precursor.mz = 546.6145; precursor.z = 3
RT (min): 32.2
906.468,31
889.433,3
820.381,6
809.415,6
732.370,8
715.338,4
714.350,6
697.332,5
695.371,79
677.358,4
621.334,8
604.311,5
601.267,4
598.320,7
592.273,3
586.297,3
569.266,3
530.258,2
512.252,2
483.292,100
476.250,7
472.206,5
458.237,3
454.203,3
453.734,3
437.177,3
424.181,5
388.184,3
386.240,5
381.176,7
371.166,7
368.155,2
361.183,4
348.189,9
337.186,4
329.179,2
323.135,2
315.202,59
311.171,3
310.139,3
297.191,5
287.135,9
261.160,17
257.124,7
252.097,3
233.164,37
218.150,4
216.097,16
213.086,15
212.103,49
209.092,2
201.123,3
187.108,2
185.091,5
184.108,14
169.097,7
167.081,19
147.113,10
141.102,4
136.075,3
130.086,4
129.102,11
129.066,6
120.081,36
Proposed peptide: FLSQAGQPNPDPAPAK, confident
PTMs: none
Chemical formula: C73H112N20O23
Calculated monoisotopic mass: 1636.8209 Da
Mass error: +0.5 ppm
Backbone bonds with an ion: 13 of 15
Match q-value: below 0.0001
Source protein: protein disulfide-isomerase (SMACR_01494, A0A8S8ZG83)
Measured neutral mass: 1636.822 Da
Peak annotations: 120.08: F immonium, 129.07: int(AG), 129.10: y1-H2O, 130.09: y1-NH3, 141.10: int(PA-CO), 147.11: y1, 169.10: int(PA), 184.11: int(PN-CO), 185.09: int(PD-CO), 201.12: y2-NH3, 212.10: int(PN), 213.09: int(PD), 216.10: int(SQ), 218.15: y2, 233.16: a2, 257.12: int(QAG), 261.16: b2, 287.14: int(SQA), 297.19: y3-H2O, 310.14: int(PDP), 311.17: int(LSQ-H2O), 315.20: y3, 329.18: int(LSQ), 337.19: int(PAPA), 348.19: b3, 381.18: int(PDPA), 386.24: y4, 424.18: int(PNPD), 453.73: y9^2, 458.24: b4-H2O, 476.25: b4, 483.29: y5, 530.26: b5-NH3, 586.30: b6-H2O, 592.27: int(PNPDPA), 598.32: y6, 604.31: b6, 677.36: y7-H2O, 695.37: y7, 714.35: b7-H2O, 715.34: b7-NH3, 732.37: b7, 809.42: y8, 889.43: y9-NH3, 906.47: y9

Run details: The material is from Sordaria macrospora. The sample: strain: R19027 (wild type); genotype: wild type; genome: PRJNA391581; material: mycelium; time: 7 days; medium: BMM liquid medium; method: trypsin digestion, pH 8. The peptides result from digestion with trypsin.